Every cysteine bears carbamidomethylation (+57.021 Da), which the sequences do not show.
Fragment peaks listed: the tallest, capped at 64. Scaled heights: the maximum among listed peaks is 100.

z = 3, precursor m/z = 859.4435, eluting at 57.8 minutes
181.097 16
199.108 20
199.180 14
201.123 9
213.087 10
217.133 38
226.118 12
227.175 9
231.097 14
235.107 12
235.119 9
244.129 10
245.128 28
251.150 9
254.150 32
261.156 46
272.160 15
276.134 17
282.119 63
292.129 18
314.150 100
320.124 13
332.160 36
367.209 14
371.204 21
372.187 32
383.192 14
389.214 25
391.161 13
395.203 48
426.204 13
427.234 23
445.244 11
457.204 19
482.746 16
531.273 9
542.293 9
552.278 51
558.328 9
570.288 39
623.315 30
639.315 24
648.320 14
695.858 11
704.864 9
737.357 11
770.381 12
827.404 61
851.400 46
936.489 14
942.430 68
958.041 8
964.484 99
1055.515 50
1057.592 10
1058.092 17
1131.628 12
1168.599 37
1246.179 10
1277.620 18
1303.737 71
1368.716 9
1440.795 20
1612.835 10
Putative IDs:
1. SGHIPSSANLPFSILLDGFAYQNK - secure, 99%
Molecular formula: C118H178N30O35 | Calculated monoisotopic mass: 2575.3071 Da | Matched intensity: 80% | Backbone bonds with an ion: 17 of 23 | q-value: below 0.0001 | Source protein: Sulfurtransferase (Rhodanese-like protein) (VSAL_I1421, B6EKT3) | Location: 191-214 | Protein's organism: Aliivibrio salmonicida
Interpreted peaks:
181.097 16 unassigned
199.108 20 unassigned
199.180 14 int IL-CO
201.123 9 int SI
213.087 10 unassigned
217.133 38 int PF-CO
226.118 12 unassigned
227.175 9 int IL
231.097 14 unassigned
235.107 12 int FS
235.119 9 unassigned
244.129 10 y2-NH3
245.128 28 int PF
251.150 9 int HI
254.150 32 unassigned
261.156 46 y2
272.160 15 unassigned
276.134 17 int GFA
282.119 63 b3
292.129 18 int YQ
314.150 100 int PFS-H2O
320.124 13 int DGF
332.160 36 int PFS
367.209 14 a4
371.204 21 y3-H2O
372.187 32 y3-NH3
383.192 14 unassigned
389.214 25 y3
391.161 13 int DGFA
395.203 48 b4
426.204 13 b9++
427.234 23 unassigned
445.244 11 int LPFS
457.204 19 int PSSAN
482.746 16 b10++
531.273 9 b11++
542.293 9 unassigned
552.278 51 y4
558.328 9 int PFSIL
570.288 39 int PSSANL
623.315 30 y5
639.315 24 b13-H2O++
648.320 14 b13++
695.858 11 b14-H2O++
704.864 9 b14++
737.357 11 b8
770.381 12 y6
827.404 61 y7
851.400 46 b9
936.489 14 a10
942.430 68 y8
958.041 8 unassigned
964.484 99 b10
1055.515 50 y9
1057.592 10 unassigned
1058.092 17 unassigned
1131.628 12 unassigned
1168.599 37 y10
1246.179 10 unassigned
1277.620 18 b13-H2O
1303.737 71 unassigned
1368.716 9 y12
1440.795 20 unassigned
1612.835 10 y14

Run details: organism=Aliivibrio salmonicida LFI1238. Experimental condition: strain: LFI1238; medium: minimal medium with 1% beta-chitin as sole carbon source; time: mid-exponential phase. Digested with trypsin. MS instrument: Q Exactive | fragmentation: HCD.